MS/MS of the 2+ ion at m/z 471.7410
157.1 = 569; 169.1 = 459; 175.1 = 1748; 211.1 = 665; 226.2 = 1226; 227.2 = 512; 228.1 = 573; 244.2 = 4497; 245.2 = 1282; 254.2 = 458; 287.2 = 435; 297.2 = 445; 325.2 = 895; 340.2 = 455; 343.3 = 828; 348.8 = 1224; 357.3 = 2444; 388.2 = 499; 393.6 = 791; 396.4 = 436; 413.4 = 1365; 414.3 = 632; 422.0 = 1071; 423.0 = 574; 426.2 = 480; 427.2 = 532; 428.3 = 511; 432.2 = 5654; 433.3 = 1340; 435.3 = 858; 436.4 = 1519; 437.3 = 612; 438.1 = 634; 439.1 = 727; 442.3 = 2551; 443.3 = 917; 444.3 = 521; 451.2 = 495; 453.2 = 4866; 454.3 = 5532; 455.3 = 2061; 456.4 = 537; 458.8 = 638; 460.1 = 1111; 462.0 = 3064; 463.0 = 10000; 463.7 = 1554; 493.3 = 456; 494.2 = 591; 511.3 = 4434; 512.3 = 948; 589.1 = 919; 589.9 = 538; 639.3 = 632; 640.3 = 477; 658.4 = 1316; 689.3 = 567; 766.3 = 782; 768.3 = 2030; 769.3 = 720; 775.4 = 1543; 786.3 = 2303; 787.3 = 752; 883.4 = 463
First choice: RPAADGAER 99%
PTMs: none
Molecular formula: C37H63N15O14
Precursor error: -0.5 ppm
Explained intensity: 42%
Cleavages seen: 6 of 8
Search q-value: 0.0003
Annotation: y1-H2O at 157.1; y1 at 175.1; a2 at 226.2; b2 at 254.2; y2-NH3 at 287.2; a3 at 297.2; b3 at 325.2; y3-H2O at 357.3; y4 at 432.2; y4 isotope at 433.3; parent-H2O++ at 463.0; b5-H2O at 493.3; b5-NH3 at 494.2; b5 at 511.3; b5 isotope at 512.3; b7 at 639.3; y7 at 689.3; b8 at 768.3; y8 at 786.3; y8 isotope at 787.3

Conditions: The sample originates from Homo sapiens. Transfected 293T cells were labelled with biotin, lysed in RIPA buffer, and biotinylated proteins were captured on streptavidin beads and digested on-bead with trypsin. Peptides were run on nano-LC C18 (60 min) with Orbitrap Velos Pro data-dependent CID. The sample: strain: HEK293T; material: cells, streptavidin pull-down of biotinylated proteins; treatment: biotin; dose: 50 µM biotin; time: 18 h biotin labelling; medium: DMEM with 10% fetal bovine serum. Peptides were produced with trypsin as the protease. Measured on LTQ Orbitrap Velos (CID). Fragments were measured at unit resolution, so match them within 0.5 m/z.